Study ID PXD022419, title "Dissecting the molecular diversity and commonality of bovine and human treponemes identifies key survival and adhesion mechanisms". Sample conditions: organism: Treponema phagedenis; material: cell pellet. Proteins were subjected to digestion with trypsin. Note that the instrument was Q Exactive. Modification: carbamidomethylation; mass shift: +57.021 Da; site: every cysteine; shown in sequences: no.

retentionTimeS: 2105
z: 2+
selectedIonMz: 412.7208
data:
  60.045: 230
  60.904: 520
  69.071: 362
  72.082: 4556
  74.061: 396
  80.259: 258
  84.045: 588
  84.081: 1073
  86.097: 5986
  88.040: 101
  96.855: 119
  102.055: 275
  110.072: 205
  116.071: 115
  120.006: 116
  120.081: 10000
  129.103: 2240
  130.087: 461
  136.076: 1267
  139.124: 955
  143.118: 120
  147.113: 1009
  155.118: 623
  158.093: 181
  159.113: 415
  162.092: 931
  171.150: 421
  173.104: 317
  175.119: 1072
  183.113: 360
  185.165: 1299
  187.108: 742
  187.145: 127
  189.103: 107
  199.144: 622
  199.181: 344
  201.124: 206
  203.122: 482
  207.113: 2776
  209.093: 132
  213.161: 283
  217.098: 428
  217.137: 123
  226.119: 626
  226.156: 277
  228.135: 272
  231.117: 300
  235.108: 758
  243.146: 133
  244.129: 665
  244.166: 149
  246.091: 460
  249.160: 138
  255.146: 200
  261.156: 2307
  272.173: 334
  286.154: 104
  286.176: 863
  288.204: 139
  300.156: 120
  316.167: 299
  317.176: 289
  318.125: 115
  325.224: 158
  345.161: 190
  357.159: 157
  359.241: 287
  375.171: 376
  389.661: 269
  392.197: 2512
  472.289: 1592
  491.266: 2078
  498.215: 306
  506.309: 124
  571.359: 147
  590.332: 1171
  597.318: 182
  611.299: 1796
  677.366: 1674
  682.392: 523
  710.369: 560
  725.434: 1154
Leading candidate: FSVVMNK
Certainty: very high
Not ruled out: nothing close
Mass error: +1.0 ppm
Share of listed intensity explained: 59%
Bond coverage: 6 of 6
Protein: UDP-N-acetylmuramoyl-tripeptide--D-alanyl-D-alanine ligase (murF, A0AAE6IUV5)
Location: 146-152
Precursor neutral mass: 823.427 Da
Order taken from the database: none
Peak assignments:
y1 +K 147.113
y2 +N 261.156
y3 +M 392.197
y4 +V 491.266
y5 +V 590.332
y6 +S 677.366
b2 +FS 235.108
y1-H2O 129.103
y1-NH3 130.087
y2-H2O 243.146
y2-NH3 244.129
y3-NH3 375.171
b2-H2O 217.098
b3-H2O 316.167
a2 207.113
internal-SV-CO 159.113
internal-VV-CO 171.150
internal-SV 187.108
internal-VV 199.144
internal-VM-CO 203.122
internal-VM 231.117
internal-MN 246.091
internal-SVV 286.176
internal-VMN 345.161
imm. S 60.045
imm. V 72.082
imm. K-NH3 84.081
imm. F 120.081